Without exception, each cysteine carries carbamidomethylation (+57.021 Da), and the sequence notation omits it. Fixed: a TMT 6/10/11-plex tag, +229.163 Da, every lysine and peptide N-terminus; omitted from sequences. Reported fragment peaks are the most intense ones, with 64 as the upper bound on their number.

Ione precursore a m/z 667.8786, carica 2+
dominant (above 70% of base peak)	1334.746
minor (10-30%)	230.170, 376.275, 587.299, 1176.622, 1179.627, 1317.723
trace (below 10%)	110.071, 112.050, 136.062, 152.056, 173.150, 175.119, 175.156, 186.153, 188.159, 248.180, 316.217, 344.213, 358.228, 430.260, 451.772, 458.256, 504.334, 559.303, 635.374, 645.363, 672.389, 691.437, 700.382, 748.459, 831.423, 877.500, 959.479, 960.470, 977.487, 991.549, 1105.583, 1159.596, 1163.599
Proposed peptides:
1) NNELMQK	99%
Mods: only the fixed ones
Calculated mass: 1333.7430 Da
Precursor mass error: -0.2 ppm
Matched intensity: 68%
Bonds covered: 6 of 6
Species: Homo sapiens
Observed mass: 1333.743 Da
Residues the ladder does not order: none
Peak identities: 230.170: intact tag, 316.217: a1, 344.213: b1, 376.275: y1, 430.260: a2, 458.256: b2, 504.334: y2, 559.303: a3, 587.299: b3, 635.374: y3, 672.389: a4, 700.382: b4, 748.459: y4, 831.423: b5, 877.500: y5, 959.479: b6, 991.549: y6, 1334.746: prec

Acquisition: Biological source: Homo sapiens. Sample conditions: material: esophageal biopsy; multiplexed: Barrett's esophagus, paired adjacent normal and non-Barrett's control biopsies. Protease for the digest: trypsin. The spectra were recorded on Q Exactive HF-X. Fragment m/z values are singly charged equivalents where a charge could be assigned, and as recorded otherwise.